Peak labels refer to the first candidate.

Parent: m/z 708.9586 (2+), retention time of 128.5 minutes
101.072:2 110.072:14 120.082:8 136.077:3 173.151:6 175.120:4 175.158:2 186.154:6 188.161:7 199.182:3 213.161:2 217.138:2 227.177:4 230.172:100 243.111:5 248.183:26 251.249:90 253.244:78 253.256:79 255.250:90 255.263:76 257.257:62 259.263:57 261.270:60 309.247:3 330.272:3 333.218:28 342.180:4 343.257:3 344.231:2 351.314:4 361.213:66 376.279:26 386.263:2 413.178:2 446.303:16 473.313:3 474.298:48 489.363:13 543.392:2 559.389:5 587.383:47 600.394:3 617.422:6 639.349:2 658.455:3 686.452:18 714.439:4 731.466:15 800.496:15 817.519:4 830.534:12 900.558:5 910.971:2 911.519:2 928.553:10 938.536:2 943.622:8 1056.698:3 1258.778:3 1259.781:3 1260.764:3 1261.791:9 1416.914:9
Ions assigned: 376.279 y1 +K[+229.1629]; 489.363 y2 +I; 617.422 y3 +Q; 731.466 y4 +N; 830.534 y5 +V; 943.622 y6 +L; 1056.698 y7 +I; 361.213 b1 +[+229.1629]-M; 474.298 b2 +I; 587.383 b3 +L; 686.452 b4 +V; 800.496 b5 +N; 928.553 b6 +Q; 600.394 y3-NH3; 714.439 y4-NH3; 333.218 a1; 446.303 a2; 559.389 a3; 658.455 a4; 900.558 a6; 1416.914 prec; 342.180 VNQ internal; 101.072 imm(Q); 230.172 cleaved tag
Best candidate: [+229.1629]-MILVNQIK[+229.1629]
Confidence in the match: high
Other contenders: -
Mods: a TMT 6/10/11-plex tag on the N-terminus and a TMT 6/10/11-plex tag on K8
Monoisotopic mass: 1415.8940 Da
Error: +6.1 ppm
Matched intensity: 39%
Cleavages seen: 7 of 7
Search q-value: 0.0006
Species: Mytilus galloprovincialis
Observed mass: 1415.903 Da
Order not fixed by the main ion series: none

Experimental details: Sample source (organism): Mytilus galloprovincialis. The sample: material: oocytes; multiplexed conditions: seawater control, DMSO 1.5 M, ethylene glycol 1.5 M, each cryoprotectant with flash freezing or monitored slow freezing; fraction: 8. Enzymatic digestion was performed using trypsin. Instrument = LTQ Orbitrap Elite.